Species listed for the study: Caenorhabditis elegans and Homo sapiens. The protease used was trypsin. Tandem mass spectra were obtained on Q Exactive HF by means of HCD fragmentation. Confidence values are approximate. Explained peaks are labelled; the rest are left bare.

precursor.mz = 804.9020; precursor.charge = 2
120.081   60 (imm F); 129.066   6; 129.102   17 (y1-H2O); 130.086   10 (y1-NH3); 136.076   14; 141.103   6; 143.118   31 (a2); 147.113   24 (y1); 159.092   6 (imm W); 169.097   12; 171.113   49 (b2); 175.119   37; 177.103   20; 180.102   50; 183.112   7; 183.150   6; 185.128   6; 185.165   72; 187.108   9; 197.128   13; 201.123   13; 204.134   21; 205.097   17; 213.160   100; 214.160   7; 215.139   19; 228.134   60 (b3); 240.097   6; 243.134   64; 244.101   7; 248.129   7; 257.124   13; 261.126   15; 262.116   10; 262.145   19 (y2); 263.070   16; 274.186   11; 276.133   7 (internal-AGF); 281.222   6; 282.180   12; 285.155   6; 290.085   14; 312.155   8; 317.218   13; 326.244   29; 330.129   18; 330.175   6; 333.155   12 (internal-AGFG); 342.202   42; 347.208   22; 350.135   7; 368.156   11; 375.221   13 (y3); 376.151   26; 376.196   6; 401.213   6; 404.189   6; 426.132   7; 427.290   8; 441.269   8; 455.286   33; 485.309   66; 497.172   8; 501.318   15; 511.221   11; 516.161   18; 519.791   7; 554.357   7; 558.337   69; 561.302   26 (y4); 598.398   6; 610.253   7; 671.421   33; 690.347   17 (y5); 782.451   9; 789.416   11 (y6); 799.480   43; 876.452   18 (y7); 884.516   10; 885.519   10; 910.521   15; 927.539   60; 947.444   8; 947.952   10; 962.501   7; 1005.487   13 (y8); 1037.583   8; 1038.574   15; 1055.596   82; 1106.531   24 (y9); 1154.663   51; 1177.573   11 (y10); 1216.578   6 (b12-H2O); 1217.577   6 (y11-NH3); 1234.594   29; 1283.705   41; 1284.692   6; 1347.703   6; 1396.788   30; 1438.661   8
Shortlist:
1) VAGFGATESVEWLDK: 99%
Formula: C73H109N17O24
Calculated monoisotopic mass: 1607.7831 Da
Share of listed intensity explained: 22%
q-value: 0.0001
From protein: PhosphoLipase A2 Group (plag-15, Q21515)
Protein positions: 112-126
Protein's organism: Caenorhabditis elegans
Neutral mass: 1607.789 Da